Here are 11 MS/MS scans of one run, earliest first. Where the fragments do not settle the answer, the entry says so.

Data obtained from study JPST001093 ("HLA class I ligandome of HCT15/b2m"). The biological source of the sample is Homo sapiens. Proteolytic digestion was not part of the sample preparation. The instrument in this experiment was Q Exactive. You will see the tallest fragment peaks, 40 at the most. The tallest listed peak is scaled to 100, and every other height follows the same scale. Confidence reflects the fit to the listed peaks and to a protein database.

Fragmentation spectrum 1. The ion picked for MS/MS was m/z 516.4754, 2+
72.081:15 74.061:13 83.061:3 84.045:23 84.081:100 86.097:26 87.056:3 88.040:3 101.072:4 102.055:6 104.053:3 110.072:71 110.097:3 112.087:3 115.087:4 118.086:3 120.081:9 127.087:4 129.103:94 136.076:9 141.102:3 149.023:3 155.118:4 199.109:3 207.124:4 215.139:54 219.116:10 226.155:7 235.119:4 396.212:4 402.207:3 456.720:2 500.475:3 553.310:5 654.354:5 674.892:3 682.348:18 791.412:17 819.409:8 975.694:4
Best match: no confident match

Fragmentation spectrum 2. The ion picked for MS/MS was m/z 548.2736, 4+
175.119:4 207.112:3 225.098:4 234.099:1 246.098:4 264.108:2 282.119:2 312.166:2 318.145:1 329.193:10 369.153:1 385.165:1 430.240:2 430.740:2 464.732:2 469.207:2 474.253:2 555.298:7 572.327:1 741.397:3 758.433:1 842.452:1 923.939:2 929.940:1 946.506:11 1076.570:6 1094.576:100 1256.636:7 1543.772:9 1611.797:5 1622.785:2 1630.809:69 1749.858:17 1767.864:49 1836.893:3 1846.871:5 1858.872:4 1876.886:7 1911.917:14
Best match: unidentified

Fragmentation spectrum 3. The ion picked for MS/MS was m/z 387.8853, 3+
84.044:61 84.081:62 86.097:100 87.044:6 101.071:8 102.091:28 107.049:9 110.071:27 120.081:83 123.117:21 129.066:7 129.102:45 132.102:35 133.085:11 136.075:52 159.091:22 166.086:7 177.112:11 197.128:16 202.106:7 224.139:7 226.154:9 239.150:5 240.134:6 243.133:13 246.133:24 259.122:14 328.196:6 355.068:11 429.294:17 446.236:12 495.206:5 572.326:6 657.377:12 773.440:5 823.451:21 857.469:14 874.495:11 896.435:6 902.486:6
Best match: KQAPKWYQL
Assignment confidence: 85%
Calculated monoisotopic mass: 1160.6342 Da
Backbone bonds with an ion: 3 of 8
Species: Homo sapiens
Assigned peaks: 132.102 [y_1 +L], 328.196 [b_3 +KQA], 902.486 [b_7], 243.133 [y_2-NH3], 239.150 [b_2-H2O], 240.134 [b_2-NH3], 120.081 [b_2-H2O²⁺], 874.495 [a_7], 84.044 [imm. Q-NH3], 84.081 [imm. K-NH3], 86.097 [imm. L/I], 101.071 [imm. Q], 136.075 [imm. Y], 159.091 [imm. W]

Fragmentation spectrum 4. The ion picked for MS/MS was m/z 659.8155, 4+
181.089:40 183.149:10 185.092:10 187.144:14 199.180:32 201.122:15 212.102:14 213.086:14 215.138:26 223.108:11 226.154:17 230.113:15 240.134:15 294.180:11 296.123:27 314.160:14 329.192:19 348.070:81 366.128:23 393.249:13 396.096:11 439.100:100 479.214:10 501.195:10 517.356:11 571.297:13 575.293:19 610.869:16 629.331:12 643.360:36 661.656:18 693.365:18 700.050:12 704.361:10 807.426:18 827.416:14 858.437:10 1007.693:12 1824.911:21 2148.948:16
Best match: no confident match

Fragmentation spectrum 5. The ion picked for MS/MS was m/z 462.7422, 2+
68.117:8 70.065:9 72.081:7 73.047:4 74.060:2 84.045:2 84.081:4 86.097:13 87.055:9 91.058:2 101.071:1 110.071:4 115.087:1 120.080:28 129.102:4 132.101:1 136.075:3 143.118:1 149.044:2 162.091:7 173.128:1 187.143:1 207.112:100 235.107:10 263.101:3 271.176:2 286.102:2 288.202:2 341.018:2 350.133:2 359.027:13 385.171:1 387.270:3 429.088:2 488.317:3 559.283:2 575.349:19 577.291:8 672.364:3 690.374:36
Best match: SFDSTVRL
Assignment confidence: 98%
Calculated monoisotopic mass: 923.4712 Da
Backbone bonds with an ion: 6 of 7
Assigned peaks: 132.101 [y_1 +L], 288.202 [y_2 +R], 387.270 [y_3 +V], 488.317 [y_4 +T], 575.349 [y_5 +S], 690.374 [y_6 +D], 235.107 [b_2 +SF], 350.133 [b_3 +D], 271.176 [y_2-NH3], 672.364 [y_6-H2O], 207.112 [a_2], 263.101 [internal-FD], 72.081 [imm. V], 74.060 [imm. T], 86.097 [imm. L/I], 120.080 [imm. F]

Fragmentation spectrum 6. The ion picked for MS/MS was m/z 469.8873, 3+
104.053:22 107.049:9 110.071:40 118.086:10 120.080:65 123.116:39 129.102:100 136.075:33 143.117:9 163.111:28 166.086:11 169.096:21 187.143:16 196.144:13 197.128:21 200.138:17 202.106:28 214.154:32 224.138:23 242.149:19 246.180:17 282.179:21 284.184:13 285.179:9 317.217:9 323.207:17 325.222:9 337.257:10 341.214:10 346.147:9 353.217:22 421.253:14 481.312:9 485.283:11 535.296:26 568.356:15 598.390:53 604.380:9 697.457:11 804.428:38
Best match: FLHDDNMNFRV
Assignment confidence: 60%
Assigned peaks: 118.086 [y_1 +V], 421.253 [y_3 +FR], 535.296 [y_4 +N], 104.053 [imm. M], 110.071 [imm. H], 120.080 [imm. F]

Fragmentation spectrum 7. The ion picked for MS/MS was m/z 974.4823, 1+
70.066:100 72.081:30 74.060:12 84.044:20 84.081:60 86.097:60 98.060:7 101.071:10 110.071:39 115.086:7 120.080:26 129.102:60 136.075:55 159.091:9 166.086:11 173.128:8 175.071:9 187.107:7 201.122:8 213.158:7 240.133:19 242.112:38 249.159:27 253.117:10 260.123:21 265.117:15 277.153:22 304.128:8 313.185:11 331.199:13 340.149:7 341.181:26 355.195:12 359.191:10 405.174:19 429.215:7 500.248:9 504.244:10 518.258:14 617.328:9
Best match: LYTGTVSSF
Assignment confidence: 85%
Calculated monoisotopic mass: 973.4757 Da
Backbone bonds with an ion: 4 of 8
Species: Homo sapiens
Assigned peaks: 166.086 [y_1 +F], 253.117 [y_2 +S], 340.149 [y_3 +S], 277.153 [b_2 +LY], 518.258 [b_5-H2O], 617.328 [b_6-H2O], 249.159 [a_2], 242.112 [internal-TGT-H2O], 260.123 [internal-TGT], 359.191 [internal-TGTV], 72.081 [imm. V], 74.060 [imm. T], 86.097 [imm. L/I], 120.080 [imm. F], 136.075 [imm. Y]

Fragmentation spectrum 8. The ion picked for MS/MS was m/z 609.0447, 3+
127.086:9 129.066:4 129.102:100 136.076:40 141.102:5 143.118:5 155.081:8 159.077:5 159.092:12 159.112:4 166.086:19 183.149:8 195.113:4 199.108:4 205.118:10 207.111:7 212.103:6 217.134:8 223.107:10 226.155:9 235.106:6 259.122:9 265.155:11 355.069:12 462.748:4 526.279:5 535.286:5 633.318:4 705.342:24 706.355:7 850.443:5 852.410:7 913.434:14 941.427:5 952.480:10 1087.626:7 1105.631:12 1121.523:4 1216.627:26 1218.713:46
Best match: unknown

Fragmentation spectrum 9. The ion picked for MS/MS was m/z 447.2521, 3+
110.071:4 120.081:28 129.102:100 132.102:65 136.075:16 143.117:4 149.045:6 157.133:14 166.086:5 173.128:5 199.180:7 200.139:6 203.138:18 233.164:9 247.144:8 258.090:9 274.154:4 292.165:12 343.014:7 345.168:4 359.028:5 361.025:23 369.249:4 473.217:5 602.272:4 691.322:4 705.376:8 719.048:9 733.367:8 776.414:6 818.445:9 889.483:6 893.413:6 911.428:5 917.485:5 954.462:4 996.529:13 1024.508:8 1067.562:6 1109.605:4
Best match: KYDFHLKYLL
Assignment confidence: 80%
Assigned peaks: 132.102 [y_1 +L], 292.165 [b_2 +KY], 691.322 [b_5 +DFH], 274.154 [b_2-H2O], 110.071 [imm. H], 120.081 [imm. F], 136.075 [imm. Y]

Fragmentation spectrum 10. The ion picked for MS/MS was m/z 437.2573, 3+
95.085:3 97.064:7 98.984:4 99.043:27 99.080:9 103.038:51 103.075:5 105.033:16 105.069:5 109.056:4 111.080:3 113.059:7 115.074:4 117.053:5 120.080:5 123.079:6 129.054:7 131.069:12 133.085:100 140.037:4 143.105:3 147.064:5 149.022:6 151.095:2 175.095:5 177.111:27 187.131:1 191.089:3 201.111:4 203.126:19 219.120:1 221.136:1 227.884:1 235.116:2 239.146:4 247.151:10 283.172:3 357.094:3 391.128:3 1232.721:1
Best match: no confident match

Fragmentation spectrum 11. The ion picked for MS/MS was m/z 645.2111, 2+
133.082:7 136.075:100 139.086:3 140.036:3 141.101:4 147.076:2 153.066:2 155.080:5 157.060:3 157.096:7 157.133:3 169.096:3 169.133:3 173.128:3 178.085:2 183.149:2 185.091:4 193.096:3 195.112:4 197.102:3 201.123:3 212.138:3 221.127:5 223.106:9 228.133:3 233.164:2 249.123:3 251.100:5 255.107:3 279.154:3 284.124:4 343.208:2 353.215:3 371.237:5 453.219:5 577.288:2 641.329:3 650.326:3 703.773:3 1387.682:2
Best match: none found